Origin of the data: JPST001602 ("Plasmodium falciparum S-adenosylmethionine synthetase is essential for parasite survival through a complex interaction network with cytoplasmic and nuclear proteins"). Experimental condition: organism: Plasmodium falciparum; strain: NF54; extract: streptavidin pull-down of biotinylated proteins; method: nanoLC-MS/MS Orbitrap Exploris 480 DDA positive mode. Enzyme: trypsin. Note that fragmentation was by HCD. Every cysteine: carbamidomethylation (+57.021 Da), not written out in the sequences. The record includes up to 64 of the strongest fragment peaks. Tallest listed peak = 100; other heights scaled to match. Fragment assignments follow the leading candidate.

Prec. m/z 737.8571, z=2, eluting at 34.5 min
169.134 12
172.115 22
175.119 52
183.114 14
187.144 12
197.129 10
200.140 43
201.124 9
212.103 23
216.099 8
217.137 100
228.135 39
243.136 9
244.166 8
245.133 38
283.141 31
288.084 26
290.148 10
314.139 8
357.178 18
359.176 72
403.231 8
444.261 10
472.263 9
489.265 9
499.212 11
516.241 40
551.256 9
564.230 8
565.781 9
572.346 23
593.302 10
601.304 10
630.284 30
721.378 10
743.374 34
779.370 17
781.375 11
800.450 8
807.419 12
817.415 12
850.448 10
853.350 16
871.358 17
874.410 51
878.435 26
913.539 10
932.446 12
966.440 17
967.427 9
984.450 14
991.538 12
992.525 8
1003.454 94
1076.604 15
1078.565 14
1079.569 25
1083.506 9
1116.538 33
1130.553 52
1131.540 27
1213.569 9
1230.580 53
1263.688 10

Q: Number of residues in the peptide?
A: 12 residues long.

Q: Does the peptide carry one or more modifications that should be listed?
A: No, nothing to report.

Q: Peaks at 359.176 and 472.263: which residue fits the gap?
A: Difference 113.087, in line with leucine or isoleucine (L/I) (residue mass 113.084).

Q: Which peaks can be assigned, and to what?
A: {"175.12": "y1", "290.15": "y2", "516.24": "y4", "630.28": "y5", "743.37": "y6", "874.41": "y7", "1003.45": "y8", "1116.54": "y9", "1230.58": "y10", "245.13": "b2", "359.18": "b3", "472.26": "b4", "601.30": "b5", "499.21": "y4-NH3", "1213.57": "y10-NH3", "217.14": "a2", "200.14": "int IN-CO", "212.10": "int NP", "228.14": "int IN", "243.14": "int IE", "357.18": "int NIE"}

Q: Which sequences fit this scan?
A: MINIEMLNPEDR (99%)

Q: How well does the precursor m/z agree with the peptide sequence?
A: The calculated m/z is 737.8551, so the error is +2.8 ppm.

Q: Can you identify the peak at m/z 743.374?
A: The signal at m/z 743.374 is annotated y6: the last 6 residues (LNPEDR), charge 1+.

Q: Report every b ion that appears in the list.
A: b2, b3, b4 and b5.